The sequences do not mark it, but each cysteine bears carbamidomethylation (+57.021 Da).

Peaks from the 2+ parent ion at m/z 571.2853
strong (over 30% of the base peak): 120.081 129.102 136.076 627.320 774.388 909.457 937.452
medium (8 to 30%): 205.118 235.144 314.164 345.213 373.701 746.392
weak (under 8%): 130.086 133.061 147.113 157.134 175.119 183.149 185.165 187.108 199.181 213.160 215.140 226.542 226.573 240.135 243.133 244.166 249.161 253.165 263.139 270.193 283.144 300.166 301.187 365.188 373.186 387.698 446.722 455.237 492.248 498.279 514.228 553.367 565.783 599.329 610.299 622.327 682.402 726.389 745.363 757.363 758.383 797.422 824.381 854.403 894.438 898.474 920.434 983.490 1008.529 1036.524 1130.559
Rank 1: IRNNEFYVS
Confidence in the match: secure
Competing matches: none found
PTMs: none
Precursor error: -0.3 ppm
Intensity explained: 71%
Backbone bonds with an ion: 6 of 8
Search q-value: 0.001
Source protein: Acetyltransferase (Ferpe_1603, H9UDR9)
Organism: Fervidobacterium pennivorans
Precursor neutral mass: 1140.556 Da
Peptide ends: one end was not made by the enzyme
Matched peaks:
mz,ion
120.081,immonium F
136.076,immonium Y
187.108,y2-H2O
205.118,y2
235.144,internal YV-CO
253.165,b2-NH3
263.139,internal YV
270.193,b2
314.164,b5^2
387.698,b6^2
498.279,b4
599.329,a5
610.299,b5-NH3
627.320,b5
746.392,a6
757.363,b6-NH3
774.388,b6
909.457,a7
920.434,b7-NH3
937.452,b7
1008.529,a8
1036.524,b8

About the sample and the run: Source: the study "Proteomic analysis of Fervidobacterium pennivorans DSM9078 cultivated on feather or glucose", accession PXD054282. Source species: Fervidobacterium pennivorans DSM 9078. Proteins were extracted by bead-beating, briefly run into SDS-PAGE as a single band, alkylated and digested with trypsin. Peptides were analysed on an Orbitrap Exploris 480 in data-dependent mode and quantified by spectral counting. Conditions of this sample: strain: DSM 9078; genome: CP003260. Enzymatic digestion was performed using trypsin. Note that the instrument was Orbitrap Exploris 480.